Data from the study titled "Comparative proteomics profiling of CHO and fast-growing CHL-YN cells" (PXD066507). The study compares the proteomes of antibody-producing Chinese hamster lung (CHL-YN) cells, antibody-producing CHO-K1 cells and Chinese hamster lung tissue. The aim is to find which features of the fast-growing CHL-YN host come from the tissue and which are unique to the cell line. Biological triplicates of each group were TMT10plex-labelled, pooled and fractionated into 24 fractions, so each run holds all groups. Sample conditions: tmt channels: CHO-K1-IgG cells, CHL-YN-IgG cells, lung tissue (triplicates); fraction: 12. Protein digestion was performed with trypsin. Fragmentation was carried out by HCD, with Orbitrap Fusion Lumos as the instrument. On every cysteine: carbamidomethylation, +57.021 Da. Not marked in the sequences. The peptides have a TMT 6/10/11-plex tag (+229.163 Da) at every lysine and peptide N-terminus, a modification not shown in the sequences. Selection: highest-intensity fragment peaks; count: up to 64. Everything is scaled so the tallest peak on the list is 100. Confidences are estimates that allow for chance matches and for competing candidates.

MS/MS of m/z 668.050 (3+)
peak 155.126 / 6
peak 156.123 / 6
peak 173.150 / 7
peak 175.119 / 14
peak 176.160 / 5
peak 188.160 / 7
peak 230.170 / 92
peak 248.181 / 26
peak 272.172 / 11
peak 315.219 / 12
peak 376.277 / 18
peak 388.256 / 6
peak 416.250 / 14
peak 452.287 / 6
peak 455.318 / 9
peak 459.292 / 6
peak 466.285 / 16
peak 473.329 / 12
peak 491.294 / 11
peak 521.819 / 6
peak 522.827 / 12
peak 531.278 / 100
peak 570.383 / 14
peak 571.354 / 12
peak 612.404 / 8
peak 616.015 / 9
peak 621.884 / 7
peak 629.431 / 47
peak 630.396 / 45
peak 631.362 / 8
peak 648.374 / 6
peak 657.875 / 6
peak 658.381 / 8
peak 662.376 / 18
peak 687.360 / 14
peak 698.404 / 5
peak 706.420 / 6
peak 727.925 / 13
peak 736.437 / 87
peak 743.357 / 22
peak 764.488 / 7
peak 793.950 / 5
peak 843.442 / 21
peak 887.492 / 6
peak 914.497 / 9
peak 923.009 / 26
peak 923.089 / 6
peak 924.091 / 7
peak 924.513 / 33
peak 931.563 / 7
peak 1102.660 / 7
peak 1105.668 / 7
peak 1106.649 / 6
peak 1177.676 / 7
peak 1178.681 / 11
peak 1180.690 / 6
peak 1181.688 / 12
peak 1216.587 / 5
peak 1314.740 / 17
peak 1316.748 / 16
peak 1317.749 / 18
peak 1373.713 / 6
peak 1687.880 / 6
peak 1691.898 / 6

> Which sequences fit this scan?
WDPDKTGDKPR (very strong)

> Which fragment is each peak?
y1+ at 175.119; y2+ at 272.172; y3+ at 629.431; y3++ at 315.219; y7++ at 630.396; y9++ at 736.437; y9+++ at 491.294; y10++ at 793.950; b1+ at 416.250; b2+ at 531.278; b4+ at 743.357; b8+ at 1373.713; b8++ at 687.360; y3-NH3+ at 612.404; y7-NH3++ at 621.884; y9-NH3++ at 727.925; a1+ at 388.256; p-NH3+++ at 662.376; int KP at 455.318; int DKTG at 631.362; int PDKTGD at 843.442; intact tag at 230.170